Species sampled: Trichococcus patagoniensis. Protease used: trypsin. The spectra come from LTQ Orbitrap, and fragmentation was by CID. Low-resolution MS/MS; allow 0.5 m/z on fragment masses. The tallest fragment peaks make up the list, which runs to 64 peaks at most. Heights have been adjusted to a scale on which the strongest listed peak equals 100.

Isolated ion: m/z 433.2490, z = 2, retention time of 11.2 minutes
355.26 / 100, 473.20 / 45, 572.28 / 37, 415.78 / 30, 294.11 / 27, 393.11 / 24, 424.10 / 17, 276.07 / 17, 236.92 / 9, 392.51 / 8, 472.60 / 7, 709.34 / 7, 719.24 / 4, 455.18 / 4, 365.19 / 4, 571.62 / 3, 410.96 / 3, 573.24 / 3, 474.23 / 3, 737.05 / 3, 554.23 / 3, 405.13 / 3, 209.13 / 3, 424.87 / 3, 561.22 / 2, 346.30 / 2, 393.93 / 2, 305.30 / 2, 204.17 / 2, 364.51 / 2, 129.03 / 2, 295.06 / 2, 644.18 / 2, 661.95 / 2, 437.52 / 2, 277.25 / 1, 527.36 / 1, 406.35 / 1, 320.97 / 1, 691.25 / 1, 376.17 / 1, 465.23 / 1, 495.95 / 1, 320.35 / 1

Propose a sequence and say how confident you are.
GVHVPATGK (99%)

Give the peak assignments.
y5++ or b5-H2O++	236.92
b3-H2O	276.07
b3	294.11
y7++	355.26
a4	365.19
b4	393.11
b4 isotope	393.93
p-H2O++	424.10
y5-H2O	455.18
y5	473.20
y5 isotope	474.23
y6-H2O	554.23
b6	561.22
y6	572.28
y6 isotope	573.24
y7	709.34
b8	719.24

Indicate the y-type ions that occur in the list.
y5, y6 and y7.